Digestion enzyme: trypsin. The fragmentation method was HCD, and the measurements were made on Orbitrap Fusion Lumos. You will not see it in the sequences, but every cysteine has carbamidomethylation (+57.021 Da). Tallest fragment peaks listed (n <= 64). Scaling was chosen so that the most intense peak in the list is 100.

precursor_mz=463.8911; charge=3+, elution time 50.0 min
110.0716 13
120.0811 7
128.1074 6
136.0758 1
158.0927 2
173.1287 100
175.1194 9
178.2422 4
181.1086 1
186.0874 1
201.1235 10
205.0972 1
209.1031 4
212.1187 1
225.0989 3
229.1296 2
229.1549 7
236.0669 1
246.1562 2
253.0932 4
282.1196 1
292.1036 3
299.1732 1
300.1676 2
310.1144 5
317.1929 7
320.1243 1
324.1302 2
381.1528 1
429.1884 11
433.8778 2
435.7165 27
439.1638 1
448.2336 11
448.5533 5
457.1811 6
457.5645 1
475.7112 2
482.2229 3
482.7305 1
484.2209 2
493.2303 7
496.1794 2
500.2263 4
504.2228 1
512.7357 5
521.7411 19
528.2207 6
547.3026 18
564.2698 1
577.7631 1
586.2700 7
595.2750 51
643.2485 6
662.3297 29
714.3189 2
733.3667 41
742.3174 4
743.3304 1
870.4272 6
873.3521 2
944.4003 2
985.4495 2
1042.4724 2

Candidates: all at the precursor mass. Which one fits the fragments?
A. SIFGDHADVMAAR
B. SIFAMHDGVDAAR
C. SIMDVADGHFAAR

It's A: SIFGDHADVMAAR.

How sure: high, 99%
Ions assigned: 175.12 is y1; 246.16 is y2; 317.19 is y3; 448.23 is y4; 547.30 is y5; 662.33 is y6; 733.37 is y7; 870.43 is y8; 435.72 is y8^2; 985.45 is y9; 493.23 is y9^2; 1042.47 is y10; 521.74 is y10^2; 595.28 is y11^2; 201.12 is b2; 158.09 is y1-NH3; 229.13 is y2-NH3; 300.17 is y3-NH3; 484.22 is y9-H2O^2; 512.74 is y10-H2O^2; 586.27 is y11-H2O^2; 173.13 is a2; 181.11 is int(HA-CO); 205.10 is int(FG); 209.10 is int(HA); 225.10 is int(DH-CO); 253.09 is int(DH); 310.11 is int(GDH); 320.12 is int(FGD); 324.13 is int(DHA); 381.15 is int(GDHA); 457.18 is int(FGDH); 110.07 is imm. H; 120.08 is imm. F